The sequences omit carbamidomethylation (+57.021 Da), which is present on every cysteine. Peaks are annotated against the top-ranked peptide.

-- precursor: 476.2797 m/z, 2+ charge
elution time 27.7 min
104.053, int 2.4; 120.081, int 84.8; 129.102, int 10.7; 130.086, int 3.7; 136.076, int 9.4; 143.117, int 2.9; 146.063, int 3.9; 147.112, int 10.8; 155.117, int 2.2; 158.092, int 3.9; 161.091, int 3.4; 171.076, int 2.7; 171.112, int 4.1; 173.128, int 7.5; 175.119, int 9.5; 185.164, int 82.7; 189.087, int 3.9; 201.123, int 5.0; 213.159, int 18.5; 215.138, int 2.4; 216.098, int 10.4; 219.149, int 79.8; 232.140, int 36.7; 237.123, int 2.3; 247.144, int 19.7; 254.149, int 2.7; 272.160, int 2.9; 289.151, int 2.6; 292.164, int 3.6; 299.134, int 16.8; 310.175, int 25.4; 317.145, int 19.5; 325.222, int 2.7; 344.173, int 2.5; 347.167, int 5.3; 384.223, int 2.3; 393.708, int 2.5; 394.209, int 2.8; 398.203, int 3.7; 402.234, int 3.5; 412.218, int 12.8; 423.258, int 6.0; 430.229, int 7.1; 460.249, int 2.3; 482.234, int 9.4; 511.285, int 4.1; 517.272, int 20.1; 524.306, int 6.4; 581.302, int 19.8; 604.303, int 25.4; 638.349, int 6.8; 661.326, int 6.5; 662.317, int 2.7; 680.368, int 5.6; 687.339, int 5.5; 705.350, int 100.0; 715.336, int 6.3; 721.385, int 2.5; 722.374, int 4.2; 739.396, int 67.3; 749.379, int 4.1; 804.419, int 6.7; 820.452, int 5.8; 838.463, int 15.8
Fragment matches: [(129.102, "y1-H2O"), (130.086, "y1-NH3"), (136.076, "imm. Y"), (147.112, "y1"), (185.164, "a2"), (213.159, "b2"), (292.164, "y2-H2O"), (299.134, "internal-TNT-H2O"), (310.175, "y2"), (317.145, "internal-TNT"), (423.258, "y3"), (430.229, "internal-TNTI"), (511.285, "b5-H2O"), (524.306, "y4"), (638.349, "y5"), (721.385, "y6-H2O"), (722.374, "y6-NH3"), (739.396, "y6"), (820.452, "y7-H2O"), (838.463, "y7")]
Interpretation: LVTNTIYK
How sure: 99%
Mods: none | Formula: C44H74N10O13 | Monoisotopic mass: 950.5437 Da | Precursor mass error: +1.2 ppm | Share of listed intensity explained: 37% | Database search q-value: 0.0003
Further peaks fit a co-eluting peptide: FVTSGIDGR/2 at m/z 476.25, with y1 175.119, y2 232.140, b2 247.144, y3 347.167, y4 460.249, y5 517.272, y6 604.303, y7 705.350, y8 804.419

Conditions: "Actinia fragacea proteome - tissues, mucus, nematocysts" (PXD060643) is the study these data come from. The sample was prepared from Actinia fragacea. The sample: material: nematocysts; extract: SDT buffer protein extract, trypsin digest. The protease used was trypsin. MS instrument: Q Exactive HF.